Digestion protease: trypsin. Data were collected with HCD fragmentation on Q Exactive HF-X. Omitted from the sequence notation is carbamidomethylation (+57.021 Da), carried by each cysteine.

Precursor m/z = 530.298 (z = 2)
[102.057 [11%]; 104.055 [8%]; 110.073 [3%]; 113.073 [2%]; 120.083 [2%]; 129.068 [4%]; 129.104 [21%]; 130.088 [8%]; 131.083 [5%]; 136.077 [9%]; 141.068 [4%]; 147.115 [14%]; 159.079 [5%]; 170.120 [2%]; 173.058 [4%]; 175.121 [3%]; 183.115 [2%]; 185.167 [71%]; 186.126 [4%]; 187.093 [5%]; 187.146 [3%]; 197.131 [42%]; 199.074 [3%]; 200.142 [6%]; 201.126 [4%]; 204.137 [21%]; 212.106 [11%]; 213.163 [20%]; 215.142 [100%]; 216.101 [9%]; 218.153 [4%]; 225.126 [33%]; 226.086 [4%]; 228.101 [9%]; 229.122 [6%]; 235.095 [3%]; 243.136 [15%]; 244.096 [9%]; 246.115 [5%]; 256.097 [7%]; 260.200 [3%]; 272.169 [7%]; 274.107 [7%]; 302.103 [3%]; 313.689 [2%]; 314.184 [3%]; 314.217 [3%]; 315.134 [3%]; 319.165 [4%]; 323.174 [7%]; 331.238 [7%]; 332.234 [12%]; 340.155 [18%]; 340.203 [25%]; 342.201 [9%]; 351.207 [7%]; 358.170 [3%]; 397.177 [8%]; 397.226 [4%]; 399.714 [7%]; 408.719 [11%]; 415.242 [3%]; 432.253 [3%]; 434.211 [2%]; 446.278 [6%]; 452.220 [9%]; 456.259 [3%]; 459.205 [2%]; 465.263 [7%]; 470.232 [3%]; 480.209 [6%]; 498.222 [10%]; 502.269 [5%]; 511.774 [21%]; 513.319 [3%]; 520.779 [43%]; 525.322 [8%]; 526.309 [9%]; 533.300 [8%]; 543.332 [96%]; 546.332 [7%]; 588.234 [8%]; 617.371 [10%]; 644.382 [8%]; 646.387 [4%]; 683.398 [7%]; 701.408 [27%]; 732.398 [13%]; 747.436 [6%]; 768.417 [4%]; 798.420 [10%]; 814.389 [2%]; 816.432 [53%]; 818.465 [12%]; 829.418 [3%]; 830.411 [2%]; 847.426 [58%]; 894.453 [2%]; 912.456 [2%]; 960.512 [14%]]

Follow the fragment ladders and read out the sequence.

A precursor at m/z 530.298 with charge 2+ means a neutral mass of 1058.581 Da.

y ions, from the C-terminus, starting at water plus a proton (19.018):
y1 147.115: +128.097 = K
y2 260.200: +113.085 = L/I
y3 331.238: +71.038 = A
y5 546.332: +215.094 = possibly N + T, or Q + S (order not shown)
y6 617.371: +71.039 = A
y7 732.398: +115.027 = D
y8 847.426: +115.028 = D
y9 960.512: +113.086 = L/I
From the final y ion to the whole peptide (MH+): 99.08 = V

What the steps support is VLDDA[gap 215.094]ALK; they leave the rest open. L is written for L/I.

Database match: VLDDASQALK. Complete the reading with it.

SQ accounts for the 215.094 gap (calc. 215.091).
Whole peptide: calculated 1058.561 Da, measured 1058.581.

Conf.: probable, 90%
Explained peaks: 147.115 [y1 +K], 260.200 [y2 +L], 331.238 [y3 +A], 546.332 [y5 +SQ], 617.371 [y6 +A], 732.398 [y7 +D], 847.426 [y8 +D], 960.512 [y9 +L], 213.163 [b2 +VL], 129.104 [y1-18], 130.088 [y1-17], 829.418 [y8-18], 185.167 [a2]
Another precursor seems to contribute: NEATITLDGK (2+), giving 204.137 [y2], 244.096 [b2], 315.134 [b3], 319.165 [y3], 432.253 [y4], 533.300 [y5], 646.387 [y6], 747.436 [y7]